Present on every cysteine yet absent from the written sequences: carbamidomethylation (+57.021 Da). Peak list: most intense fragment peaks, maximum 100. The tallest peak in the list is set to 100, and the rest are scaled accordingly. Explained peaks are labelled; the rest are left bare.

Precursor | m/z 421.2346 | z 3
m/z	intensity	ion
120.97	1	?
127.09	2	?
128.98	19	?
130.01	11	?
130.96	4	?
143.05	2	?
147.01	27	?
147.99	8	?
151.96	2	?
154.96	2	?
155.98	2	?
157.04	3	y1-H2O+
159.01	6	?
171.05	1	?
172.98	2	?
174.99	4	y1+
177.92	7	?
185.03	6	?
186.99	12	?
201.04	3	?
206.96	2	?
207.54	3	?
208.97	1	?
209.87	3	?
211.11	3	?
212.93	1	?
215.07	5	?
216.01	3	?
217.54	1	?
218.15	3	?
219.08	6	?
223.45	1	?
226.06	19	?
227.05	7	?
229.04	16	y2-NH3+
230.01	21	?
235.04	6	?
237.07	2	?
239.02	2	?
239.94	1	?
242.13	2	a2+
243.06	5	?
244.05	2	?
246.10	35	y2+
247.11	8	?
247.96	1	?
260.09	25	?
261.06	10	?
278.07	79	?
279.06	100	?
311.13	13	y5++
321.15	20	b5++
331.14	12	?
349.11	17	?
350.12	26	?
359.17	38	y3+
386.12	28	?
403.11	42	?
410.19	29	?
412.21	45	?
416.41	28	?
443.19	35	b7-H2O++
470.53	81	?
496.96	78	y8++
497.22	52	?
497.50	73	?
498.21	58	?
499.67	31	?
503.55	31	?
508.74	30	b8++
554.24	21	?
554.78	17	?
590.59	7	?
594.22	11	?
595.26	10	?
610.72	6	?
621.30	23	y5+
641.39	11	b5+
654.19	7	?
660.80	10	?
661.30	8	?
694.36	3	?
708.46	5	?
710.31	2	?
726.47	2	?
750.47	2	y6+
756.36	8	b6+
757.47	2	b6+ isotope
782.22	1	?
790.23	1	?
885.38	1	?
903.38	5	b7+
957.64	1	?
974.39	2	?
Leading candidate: IREIEDFLAR (almost certain)
Formula: C56H92N16O17
Calculated monoisotopic mass: 1260.6826 Da
Matched intensity: 23%
Bonds covered: 7 of 9
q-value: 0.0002
Protein match: Transcription elongation factor GreA (greA, A0A1E7YU08)
Precursor neutral mass: 1260.682 Da
Order not fixed by the main ion series: I1-R2, E3-I4

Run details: Sample: Acidithiobacillus caldus. Digestion was done with trypsin. Mass spectrometer used: LTQ Orbitrap Elite. Fragment m/z values are accurate only to about 0.5.